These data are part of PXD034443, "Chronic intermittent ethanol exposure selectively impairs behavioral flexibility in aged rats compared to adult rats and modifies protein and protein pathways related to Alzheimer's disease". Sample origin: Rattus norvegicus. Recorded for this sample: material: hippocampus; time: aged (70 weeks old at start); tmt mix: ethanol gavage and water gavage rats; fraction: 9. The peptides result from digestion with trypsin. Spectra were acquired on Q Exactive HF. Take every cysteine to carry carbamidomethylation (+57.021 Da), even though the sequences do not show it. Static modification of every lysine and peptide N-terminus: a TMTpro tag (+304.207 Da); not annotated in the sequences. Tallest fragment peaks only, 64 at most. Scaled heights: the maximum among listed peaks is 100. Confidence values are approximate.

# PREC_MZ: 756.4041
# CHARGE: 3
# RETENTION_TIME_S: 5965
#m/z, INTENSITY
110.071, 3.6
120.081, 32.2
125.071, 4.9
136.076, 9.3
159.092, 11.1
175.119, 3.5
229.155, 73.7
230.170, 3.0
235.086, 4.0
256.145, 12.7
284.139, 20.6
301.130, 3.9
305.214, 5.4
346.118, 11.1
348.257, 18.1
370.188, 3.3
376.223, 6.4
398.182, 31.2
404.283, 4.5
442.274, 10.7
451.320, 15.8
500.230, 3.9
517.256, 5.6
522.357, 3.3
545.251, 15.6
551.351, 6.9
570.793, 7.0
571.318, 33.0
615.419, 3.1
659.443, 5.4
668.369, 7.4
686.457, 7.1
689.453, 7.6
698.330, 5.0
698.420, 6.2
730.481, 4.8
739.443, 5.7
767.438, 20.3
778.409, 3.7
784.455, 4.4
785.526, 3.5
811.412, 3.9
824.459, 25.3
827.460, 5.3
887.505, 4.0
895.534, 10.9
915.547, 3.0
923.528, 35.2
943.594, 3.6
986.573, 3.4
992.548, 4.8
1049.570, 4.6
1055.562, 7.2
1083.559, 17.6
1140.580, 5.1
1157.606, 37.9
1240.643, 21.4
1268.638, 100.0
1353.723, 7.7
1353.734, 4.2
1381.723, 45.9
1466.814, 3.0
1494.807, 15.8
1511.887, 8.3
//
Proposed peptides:
- HEPVGVCGQIIPWNFPL, 99%
Modified residues: only the fixed ones | Formula: C100[13C]7H160N24[15N]2O26S | Calculated monoisotopic mass: 2266.1893 Da | Error: +0.5 ppm | Matched intensity: 73% | Cleavages seen: 13 of 16 | Precursor neutral mass: 2266.190 Da | Residues the ladder does not order: P12-N14, P16-L17
Fragment assignments: 1268.638 (b9) | 229.155 (y2) | 1381.723 (b10) | 923.528 (b6) | 571.318 (b2) | 120.081 (Imm-F) | 398.182 (int(PWN)) | 824.459 (b5) | 1240.643 (a9) | 284.139 (int(PW)) | 767.438 (b4) | 1083.559 (b7) | 1494.807 (b11) | 545.251 (int(PWNF)) | 256.145 (int(PW-CO)) | 159.092 (Imm-W) | 346.118 (int(CGQ)) | 895.534 (a6) | 442.274 (b1) | 1353.723 (a10) | 668.369 (b3) | 1055.562 (a7) | 570.793 (b8++) | 376.223 (y3) | 739.443 (a4) | 305.214 (intact tag) | 1140.580 (b8) | 301.130 (int(WN)) | 110.071 (Imm-H) | 1466.814 (a11)